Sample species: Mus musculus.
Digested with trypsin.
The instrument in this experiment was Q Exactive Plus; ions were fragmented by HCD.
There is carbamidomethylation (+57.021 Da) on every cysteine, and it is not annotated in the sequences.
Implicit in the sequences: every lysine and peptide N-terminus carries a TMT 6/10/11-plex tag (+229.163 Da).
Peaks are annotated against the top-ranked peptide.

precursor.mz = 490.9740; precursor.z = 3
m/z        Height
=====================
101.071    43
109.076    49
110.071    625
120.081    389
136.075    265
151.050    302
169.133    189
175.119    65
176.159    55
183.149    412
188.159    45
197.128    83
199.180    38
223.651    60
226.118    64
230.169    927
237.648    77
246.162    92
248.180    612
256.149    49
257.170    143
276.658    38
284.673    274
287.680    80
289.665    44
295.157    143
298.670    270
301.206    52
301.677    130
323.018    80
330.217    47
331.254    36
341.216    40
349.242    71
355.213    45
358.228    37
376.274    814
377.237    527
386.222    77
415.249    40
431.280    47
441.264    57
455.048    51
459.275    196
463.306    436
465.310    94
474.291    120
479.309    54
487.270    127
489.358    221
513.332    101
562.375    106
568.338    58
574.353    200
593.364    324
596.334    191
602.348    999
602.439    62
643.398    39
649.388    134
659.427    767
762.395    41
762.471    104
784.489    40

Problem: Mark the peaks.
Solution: 376.274 y_1, 463.306 y_2, 562.375 y_3, 659.427 y_4, 330.217 y_4^2, 377.237 b_1, 474.291 b_2, 602.348 b_3, 349.242 a_1, 574.353 a_3, 101.071 imm(Q), 120.081 imm(F), 230.169 intact tag

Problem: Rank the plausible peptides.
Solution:
  FPQPIPVSK: 0.99

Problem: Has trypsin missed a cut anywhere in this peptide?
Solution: None.